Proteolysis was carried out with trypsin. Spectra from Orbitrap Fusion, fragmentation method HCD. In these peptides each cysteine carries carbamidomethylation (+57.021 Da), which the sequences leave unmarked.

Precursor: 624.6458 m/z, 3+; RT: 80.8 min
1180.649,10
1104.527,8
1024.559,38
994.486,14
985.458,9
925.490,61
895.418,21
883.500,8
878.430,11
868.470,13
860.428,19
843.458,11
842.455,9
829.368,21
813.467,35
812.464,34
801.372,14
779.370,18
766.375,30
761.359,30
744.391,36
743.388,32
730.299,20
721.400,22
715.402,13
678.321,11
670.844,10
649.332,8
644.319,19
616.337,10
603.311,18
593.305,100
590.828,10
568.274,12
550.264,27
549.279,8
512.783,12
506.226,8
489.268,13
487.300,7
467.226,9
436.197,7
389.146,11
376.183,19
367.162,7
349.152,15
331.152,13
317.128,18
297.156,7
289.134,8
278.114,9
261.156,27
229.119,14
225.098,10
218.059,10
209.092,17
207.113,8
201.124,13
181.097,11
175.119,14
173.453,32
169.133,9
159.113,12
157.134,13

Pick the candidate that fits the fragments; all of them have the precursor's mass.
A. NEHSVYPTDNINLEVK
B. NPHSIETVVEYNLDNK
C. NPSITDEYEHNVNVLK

NPHSIETVVEYNLDNK, candidate B. Counting the matched b and y ions gives 0 for A, 12 for B and 0 for C.

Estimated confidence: near certain, 99%
Peak assignments: 261.16: y2 +NK | 376.18: y3 +D | 489.27: y4 +L | 603.31: y5 +N | 766.38: y6 +Y | 895.42: y7 +E | 994.49: y8 +V | 436.20: b4 | 549.28: b5 +I | 678.32: b6 +E | 779.37: b7 +T | 878.43: b8 +V | 331.15: b3-18 | 761.36: b7-18 | 860.43: b8-18 | 467.23: int(HSIE) | 506.23: int(VEYN)
Looks chimeric with: QPASFCGVVGFKPTYGR [z=3] - 175.12: y1 | 297.16: b3 | 593.31: y5 | 721.40: y6 | 868.47: y7 | 925.49: y8 | 1024.56: y9 | 1180.65: y11